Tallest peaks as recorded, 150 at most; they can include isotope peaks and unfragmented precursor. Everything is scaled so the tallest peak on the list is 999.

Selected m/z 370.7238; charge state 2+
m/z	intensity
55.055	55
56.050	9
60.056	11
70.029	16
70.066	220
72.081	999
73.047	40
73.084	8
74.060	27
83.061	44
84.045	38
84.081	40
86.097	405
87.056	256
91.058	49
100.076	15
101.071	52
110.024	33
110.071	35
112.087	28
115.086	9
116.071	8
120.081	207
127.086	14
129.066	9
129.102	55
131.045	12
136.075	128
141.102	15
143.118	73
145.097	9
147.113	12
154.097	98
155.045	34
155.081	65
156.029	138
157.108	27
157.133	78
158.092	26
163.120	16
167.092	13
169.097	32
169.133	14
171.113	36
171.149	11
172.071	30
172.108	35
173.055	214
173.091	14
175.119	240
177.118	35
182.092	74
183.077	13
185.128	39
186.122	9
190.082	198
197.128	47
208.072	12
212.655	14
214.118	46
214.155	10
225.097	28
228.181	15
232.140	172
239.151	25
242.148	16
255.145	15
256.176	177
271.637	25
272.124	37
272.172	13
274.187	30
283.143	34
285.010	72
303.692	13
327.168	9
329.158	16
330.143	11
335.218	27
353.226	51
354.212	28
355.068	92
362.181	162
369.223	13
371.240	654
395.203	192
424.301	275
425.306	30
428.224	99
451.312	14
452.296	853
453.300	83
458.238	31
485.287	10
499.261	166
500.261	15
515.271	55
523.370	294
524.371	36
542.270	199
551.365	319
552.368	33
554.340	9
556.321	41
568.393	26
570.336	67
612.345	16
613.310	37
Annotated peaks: 190.08 -> y2 | 256.18 -> b2 | 353.23 -> b3 | 452.30 -> b4 | 551.37 -> b5 | 172.07 -> y2-H2O | 173.06 -> y2-NH3 | 272.12 -> y3-NH3 | 239.15 -> b2-NH3 | 335.22 -> b3-H2O | 228.18 -> a2 | 424.30 -> a4 | 523.37 -> a5 | 70.07 -> P immonium | 72.08 -> V immonium | 87.06 -> N immonium | 112.09 -> R-NH3 immonium | 73.08 -> V immonium 13C | 425.31 -> a4 13C | 453.30 -> b4 13C | 524.37 -> a5 13C | 552.37 -> b5 13C
Suggested sequence: RVPVVNG - likely
Precursor neutral mass: 739.433 Da

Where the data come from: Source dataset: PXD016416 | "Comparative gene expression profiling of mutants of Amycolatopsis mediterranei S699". Sample species: Amycolatopsis mediterranei S699. Sample details: material: cells. The peptides come from proteins digested with trypsin. The peptides were measured on Q Exactive.